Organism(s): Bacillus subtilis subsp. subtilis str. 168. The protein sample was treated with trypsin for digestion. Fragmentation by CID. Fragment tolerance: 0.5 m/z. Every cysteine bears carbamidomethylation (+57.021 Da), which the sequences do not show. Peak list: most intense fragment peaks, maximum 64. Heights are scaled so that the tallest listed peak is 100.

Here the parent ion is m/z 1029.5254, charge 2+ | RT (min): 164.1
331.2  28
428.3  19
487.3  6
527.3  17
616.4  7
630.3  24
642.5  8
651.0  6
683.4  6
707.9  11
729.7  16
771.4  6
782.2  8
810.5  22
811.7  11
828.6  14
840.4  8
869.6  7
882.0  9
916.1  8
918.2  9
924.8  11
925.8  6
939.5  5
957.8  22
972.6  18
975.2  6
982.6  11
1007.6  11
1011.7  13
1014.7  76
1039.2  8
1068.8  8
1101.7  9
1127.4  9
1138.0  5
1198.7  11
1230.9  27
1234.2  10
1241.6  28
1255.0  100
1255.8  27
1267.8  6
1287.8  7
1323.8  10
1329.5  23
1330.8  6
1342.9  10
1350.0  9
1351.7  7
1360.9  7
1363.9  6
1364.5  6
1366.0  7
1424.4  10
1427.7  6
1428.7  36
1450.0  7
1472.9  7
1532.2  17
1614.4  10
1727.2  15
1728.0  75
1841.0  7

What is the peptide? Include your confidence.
{"[Carbamyl]-AIEAVDECLGEVVDAILAK": 0.90}

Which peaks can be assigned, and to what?
331.2 [y3], 428.3 [b4], 527.3 [b5], 630.3 [y6], 642.5 [b6], 729.7 [y7], 771.4 [b7], 810.5 [y8-H2O], 811.7 [y8-H2O isotope], 828.6 [y8], 916.1 [y17^2], 939.5 [y9-H2O], 957.8 [y9], 972.6 [y18^2], 1014.7 [y10], 1101.7 [b10], 1287.8 [y12], 1329.5 [b12], 1428.7 [b13], 1728.0 [b16], 1841.0 [b17]

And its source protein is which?
2,3-bisphosphoglycerate-independent phosphoglycerate mutase (gpmI, P39773), residues 417 to 435.